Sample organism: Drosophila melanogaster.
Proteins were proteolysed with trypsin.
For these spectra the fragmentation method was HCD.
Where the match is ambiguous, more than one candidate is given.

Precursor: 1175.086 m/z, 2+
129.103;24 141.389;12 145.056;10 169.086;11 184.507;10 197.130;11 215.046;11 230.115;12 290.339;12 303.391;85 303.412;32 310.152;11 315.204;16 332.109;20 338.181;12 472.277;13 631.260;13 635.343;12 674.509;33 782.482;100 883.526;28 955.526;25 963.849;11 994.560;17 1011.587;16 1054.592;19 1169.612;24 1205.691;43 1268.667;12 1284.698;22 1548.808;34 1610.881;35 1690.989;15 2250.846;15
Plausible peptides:
  SEDIADAVTYC(+57.02)IQTPPTVQIK, 0.90
Intensity explained: 35%
Bond coverage: 7 of 20
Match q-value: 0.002
Species: Drosophila melanogaster
Neutral mass: 2348.157 Da
Explained peaks:
129.103	y1-H2O
332.109	b3
631.260	b6
782.482	y7
883.526	y8
994.560	y9-NH3
1011.587	y9
1284.698	y11
1548.808	y13